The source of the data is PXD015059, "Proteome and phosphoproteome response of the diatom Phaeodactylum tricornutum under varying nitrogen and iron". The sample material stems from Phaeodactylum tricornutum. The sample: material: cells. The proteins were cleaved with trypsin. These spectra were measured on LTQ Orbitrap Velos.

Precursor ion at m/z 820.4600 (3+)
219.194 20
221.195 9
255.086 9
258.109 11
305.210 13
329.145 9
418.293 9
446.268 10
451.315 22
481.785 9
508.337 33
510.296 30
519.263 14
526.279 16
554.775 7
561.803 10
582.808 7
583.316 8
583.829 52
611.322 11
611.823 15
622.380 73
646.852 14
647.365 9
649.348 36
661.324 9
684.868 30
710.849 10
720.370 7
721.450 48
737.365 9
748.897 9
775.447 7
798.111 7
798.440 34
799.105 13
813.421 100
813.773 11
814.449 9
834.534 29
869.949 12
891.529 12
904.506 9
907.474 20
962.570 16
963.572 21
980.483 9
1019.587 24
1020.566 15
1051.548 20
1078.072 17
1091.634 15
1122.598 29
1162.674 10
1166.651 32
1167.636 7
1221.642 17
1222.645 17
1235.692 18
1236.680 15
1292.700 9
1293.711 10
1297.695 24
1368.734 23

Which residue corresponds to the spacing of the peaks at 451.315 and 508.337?
The residue matching the gap of 57.022 is glycine (G), residue mass 57.021.

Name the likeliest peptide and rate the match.
(itraq8)-LAM(ox)LAAAGFMAQELVNGK(itraq8) (99%)

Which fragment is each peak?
{"intact tag": 305.210, "int AQE": 329.145, "b1": 418.293, "y1": 451.315, "y2": 508.337, "y3": 622.380, "y9^2": 647.365, "y4": 721.450, "precursor-H2O^3": 814.449, "y5": 834.534, "b6": 891.529, "b7": 962.570, "y6": 963.572, "b8": 1019.587, "y7": 1091.634, "y8": 1162.674, "b9": 1166.651, "y9": 1293.711, "b10": 1297.695, "b11": 1368.734}